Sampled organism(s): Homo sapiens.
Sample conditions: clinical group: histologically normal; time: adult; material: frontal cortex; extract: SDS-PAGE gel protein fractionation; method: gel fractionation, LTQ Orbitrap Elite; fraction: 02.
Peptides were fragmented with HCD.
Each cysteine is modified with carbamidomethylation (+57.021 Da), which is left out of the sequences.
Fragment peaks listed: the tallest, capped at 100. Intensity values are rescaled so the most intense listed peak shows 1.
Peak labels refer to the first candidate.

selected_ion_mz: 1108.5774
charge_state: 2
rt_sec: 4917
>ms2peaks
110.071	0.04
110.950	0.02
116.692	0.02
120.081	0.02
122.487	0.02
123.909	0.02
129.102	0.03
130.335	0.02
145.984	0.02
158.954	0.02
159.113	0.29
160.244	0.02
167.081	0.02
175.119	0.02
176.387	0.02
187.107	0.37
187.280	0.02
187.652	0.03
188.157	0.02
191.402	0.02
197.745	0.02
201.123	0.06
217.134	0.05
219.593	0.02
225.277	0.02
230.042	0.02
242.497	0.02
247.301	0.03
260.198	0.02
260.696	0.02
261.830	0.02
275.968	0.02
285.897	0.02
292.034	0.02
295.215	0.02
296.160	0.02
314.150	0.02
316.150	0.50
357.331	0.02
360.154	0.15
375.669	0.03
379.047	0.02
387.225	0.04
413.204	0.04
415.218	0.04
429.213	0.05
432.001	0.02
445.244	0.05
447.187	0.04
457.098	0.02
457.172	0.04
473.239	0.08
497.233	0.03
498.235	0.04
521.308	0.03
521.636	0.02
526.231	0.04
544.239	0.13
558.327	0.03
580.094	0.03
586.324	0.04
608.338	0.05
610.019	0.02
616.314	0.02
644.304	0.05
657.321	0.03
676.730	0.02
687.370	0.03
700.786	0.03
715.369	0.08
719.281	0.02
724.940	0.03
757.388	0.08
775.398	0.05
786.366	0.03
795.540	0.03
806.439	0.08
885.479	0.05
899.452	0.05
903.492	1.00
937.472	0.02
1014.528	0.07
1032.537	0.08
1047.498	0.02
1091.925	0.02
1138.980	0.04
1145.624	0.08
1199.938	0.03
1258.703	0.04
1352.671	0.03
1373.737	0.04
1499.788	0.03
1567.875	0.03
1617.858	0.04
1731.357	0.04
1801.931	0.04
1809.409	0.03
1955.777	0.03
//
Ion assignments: y2 (260.20), y5 (521.31), y6 (608.34), y8 (806.44), y9 (903.49), y10 (1032.54), y11 (1145.62), y12 (1258.70), y13 (1373.74), y13²⁺ (687.37), y15 (1617.86), y17 (1801.93), b2 (187.11), b3 (316.15), b4 (415.22), y1-H2O (129.10), y9-H2O (885.48), y10-H2O (1014.53), a2 (159.11), a4 (387.23), internal PPT (296.16), internal PFD (360.15), internal EVPS (413.20), internal PSPF (429.21), internal SPFD (447.19), internal PFDI (473.24), internal PPTSGG (497.23), internal PSPFD (544.24), internal PFDIL (586.32), internal PSPFDI (657.32), internal PFDILE (715.37), Imm-F (120.08)
ID: SVEVPSPFDILEPPTSGGFLK
How sure: firm
Modified residues: none
Chemical formula: C103H158N22O32
Calculated monoisotopic mass: 2215.1413 Da
Precursor error: -0.5 ppm
Protein match: Microtubule-associated protein 1B (MAP1B, P46821)
Residues: 236-256
Taxon: Homo sapiens
Precursor neutral mass: 2215.140 Da